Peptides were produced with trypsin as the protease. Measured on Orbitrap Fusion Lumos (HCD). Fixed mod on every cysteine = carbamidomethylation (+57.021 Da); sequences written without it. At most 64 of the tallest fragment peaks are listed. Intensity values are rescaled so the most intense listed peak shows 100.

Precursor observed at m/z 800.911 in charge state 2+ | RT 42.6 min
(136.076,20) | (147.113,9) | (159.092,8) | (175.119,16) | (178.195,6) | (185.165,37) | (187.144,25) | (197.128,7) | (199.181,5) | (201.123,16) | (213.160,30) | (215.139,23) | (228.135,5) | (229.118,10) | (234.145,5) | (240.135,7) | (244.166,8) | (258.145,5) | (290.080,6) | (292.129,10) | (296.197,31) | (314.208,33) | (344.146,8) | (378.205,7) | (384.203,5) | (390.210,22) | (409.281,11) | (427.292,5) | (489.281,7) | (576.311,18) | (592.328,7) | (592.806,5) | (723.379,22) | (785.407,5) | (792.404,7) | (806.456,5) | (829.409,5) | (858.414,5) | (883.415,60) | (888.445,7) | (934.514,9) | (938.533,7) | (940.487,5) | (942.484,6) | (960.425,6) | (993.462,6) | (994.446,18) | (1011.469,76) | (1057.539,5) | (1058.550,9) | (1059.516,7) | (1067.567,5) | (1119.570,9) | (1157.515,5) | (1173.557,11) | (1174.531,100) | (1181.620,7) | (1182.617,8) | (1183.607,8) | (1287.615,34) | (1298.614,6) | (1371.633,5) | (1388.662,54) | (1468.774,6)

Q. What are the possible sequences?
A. VITLYQCFSVSQR (confidence 0.99)

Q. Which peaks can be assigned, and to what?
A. [(175.119, "y1"), (390.210, "y3"), (489.281, "y4"), (576.311, "y5"), (723.379, "y6"), (883.415, "y7"), (1011.469, "y8"), (1174.531, "y9"), (1287.615, "y10"), (1388.662, "y11"), (213.160, "b2"), (314.208, "b3"), (427.292, "b4"), (993.462, "y8-H2O"), (994.446, "y8-NH3"), (1157.515, "y9-NH3"), (1371.633, "y11-NH3"), (296.197, "b3-H2O"), (409.281, "b4-H2O"), (185.165, "a2"), (792.404, "p-NH3^2"), (187.144, "int(IT-CO)"), (197.128, "int(IT-H2O)"), (215.139, "int(IT)"), (292.129, "int(YQ)"), (378.205, "int(TLY)"), (136.076, "imm(Y)")]

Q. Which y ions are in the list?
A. y1, y3, y4, y5, y6, y7, y8, y9, y10 and y11.

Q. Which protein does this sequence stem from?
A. Insulin receptor substrate 4 (IRS4, O14654), residues 147 to 159.

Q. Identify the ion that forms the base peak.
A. m/z 1174.531 is y9: the last 9 residues (YQCFSVSQR), charge 1+.

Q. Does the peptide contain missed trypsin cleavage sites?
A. None present.